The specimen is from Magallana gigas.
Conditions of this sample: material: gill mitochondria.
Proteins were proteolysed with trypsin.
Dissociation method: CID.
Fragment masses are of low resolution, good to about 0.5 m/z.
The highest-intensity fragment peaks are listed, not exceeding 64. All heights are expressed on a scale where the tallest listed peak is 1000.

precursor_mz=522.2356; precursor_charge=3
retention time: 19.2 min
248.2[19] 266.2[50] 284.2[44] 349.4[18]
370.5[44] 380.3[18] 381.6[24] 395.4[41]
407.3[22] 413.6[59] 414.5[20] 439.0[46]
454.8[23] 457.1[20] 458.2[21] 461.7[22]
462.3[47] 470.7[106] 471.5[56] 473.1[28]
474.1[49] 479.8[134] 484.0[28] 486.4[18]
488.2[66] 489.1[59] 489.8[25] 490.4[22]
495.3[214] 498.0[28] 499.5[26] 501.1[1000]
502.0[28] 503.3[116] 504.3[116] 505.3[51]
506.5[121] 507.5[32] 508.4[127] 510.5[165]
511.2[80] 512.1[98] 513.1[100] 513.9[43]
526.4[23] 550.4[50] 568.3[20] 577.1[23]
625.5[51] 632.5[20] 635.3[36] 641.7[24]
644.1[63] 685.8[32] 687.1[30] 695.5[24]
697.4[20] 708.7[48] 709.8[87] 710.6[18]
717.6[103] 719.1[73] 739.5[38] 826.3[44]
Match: MM[Oxidation]RDM[Oxidation]ENVLEHK (low, 60%); else M[Oxidation]MRDM[Oxidation]ENVLEHK (very low, 35%)
Too few site-determining ions to place the modification firmly.
Peak labels (best match):
284.2	y2
526.4	y4
625.5	y5
739.5	y6
717.6	y11^2
550.4	b4
697.4	b5
826.3	b6
470.7	b7^2
709.8	b11^2
407.3	a3
508.4	y8^2 or y4-18